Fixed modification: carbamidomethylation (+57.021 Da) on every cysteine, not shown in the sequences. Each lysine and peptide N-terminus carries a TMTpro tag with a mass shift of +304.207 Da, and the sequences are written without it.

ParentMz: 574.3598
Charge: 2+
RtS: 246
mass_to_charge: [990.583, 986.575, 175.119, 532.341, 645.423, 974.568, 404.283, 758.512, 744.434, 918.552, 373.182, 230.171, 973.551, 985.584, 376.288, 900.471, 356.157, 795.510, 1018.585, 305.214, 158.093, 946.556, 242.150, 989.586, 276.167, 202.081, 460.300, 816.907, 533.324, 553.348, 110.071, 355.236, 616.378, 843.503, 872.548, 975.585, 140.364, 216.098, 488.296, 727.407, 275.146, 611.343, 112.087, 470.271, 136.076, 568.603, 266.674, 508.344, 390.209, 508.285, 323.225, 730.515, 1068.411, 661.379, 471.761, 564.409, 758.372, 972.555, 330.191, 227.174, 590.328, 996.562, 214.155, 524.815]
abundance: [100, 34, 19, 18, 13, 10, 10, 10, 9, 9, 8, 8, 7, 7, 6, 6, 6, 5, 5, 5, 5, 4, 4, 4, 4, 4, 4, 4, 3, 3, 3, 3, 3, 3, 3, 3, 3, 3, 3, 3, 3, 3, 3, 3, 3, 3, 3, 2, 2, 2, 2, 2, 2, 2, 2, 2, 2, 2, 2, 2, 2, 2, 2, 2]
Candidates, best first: {"VQLINTR": "firm"}
Calculated monoisotopic mass: 1146.7045 Da | Intensity explained: 30% | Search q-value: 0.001 | Protein match: Platelet-activating factor acetylhydrolase IB subunit alpha2 (PAFAH1B2, P68402) | Location: 122-128 | Protein's organism: Homo sapiens | Precursor neutral mass: 1146.705 Da | Specificity: one end was not made by the enzyme | Stretches of unproven order: none
Ion assignments: y1 (175.119); b2 (532.341); b3 (645.423); b1 (404.283); b4 (758.512); y6 (744.434); y3-NH3 (373.182); a1 (376.288); whole tag (305.214); y1-NH3 (158.093); y2 (276.167); QLI internal (355.236); y5 (616.378); b5 (872.548); y6-NH3 (727.407); imm. R-NH3 (112.087); y3 (390.209); a4 (730.515)

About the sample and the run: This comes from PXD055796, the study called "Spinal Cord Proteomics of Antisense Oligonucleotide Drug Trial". The sample comes from Homo sapiens. Conditions of this sample: run type: fraction series; material: spinal cord tissue; extract: high-pH reversed-phase peptide fraction; fraction: 06. Protease: trypsin. The instrument was Orbitrap Astral, and the fragmentation method was HCD.